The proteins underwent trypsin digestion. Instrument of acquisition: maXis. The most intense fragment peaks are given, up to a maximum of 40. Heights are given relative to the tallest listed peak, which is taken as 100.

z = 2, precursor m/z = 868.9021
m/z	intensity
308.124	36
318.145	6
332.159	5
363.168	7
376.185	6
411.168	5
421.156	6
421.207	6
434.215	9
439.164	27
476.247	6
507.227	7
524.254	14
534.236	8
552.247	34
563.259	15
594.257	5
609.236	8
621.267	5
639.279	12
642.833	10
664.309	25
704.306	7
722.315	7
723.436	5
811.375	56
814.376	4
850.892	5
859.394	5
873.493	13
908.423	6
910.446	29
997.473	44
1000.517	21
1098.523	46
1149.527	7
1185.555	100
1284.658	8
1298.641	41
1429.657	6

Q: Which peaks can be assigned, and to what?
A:
mz,ion
434.215,y3 +C[Carbamidomethyl]VR
563.259,y4 +E
664.309,y5 +T
811.375,y6 +F
910.446,y7 +V
997.473,y8 +S
1098.523,y9 +T
1185.555,y10 +S
1298.641,y11 +L
308.124,b3 +SGY
439.164,b4 +M
552.247,b5 +L
639.279,b6 +S
421.156,b4-18
534.236,b5-18
621.267,b6-18
722.315,b7-18
908.423,b9-18
411.168,a4
524.254,a5

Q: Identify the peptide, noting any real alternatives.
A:
- SGYMLSTSVFTEC[Carbamidomethyl]VR, 99%

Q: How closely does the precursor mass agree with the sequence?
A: Calc. m/z 868.9027, error -0.7 ppm.

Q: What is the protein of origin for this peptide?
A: Pentatricopeptide repeat-containing protein At1g26460, mitochondrial (At1g26460, Q9FZD1), residues 257 to 271 (not unique: other genes encoding it, 3).

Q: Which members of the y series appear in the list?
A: y3, y4, y5, y6, y7, y8, y9, y10 and y11.

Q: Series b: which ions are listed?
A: b3, b4, b5 and b6.